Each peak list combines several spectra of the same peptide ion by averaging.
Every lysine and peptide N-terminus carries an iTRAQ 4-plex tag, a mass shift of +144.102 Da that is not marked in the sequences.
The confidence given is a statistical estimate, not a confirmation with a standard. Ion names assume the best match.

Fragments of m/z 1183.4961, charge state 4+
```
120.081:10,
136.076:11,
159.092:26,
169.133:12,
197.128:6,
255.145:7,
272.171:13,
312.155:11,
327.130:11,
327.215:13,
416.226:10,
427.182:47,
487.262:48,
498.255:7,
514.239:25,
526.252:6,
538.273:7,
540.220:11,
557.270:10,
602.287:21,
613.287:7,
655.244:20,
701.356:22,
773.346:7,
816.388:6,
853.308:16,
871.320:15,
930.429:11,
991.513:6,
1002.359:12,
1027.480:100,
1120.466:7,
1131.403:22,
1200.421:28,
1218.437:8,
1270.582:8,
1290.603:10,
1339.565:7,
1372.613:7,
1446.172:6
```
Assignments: 120.081 imm F; 136.076 imm Y; 159.092 imm W; 169.133 int(PV-CO); 197.128 int(PV); 255.145 y2-NH3; 272.171 y2; 312.155 int(PVD); 327.130 int(PND); 327.215 b2-H3PO4; 416.226 y4; 427.182 int(PVDD); 487.262 y5; 514.239 y10 2+; 526.252 int(PVDDV); 540.220 b3; 557.270 b4-H3PO4; 602.287 y6; 655.244 b4; 701.356 y7; 773.346 b6-H3PO4; 816.388 y8; 853.308 b6-H2O; 871.320 b6; 930.429 y9; 1002.359 b7; 1027.480 y10; 1120.466 b9-H3PO4; 1131.403 b8; 1200.421 b9-H2O; 1218.437 b9; 1270.582 y12; 1290.603 y27-H3PO4 2+
Likeliest peptide: S(ph)IDDSEMESPVDDVFYPGTGRS(ph)PAAGSSQSSGWPNDVDAGSPR
Match probability: 0.35
Close rivals: S(ph)IDDSEMESPVDDVFYPGTGRSPAAGSSQSS(ph)GWPNDVDAGSPR, probability 0.15; S(ph)IDDSEMESPVDDVFYPGTGRSPAAGSS(ph)QSSGWPNDVDAGSPR, probability 0.10; S(ph)IDDSEMESPVDDVFYPGTGRSPAAGS(ph)SQSSGWPNDVDAGSPR, probability 0.10
The site of the modification is ambiguous.

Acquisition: This sample is of Mus musculus origin. The fragments were produced by HCD.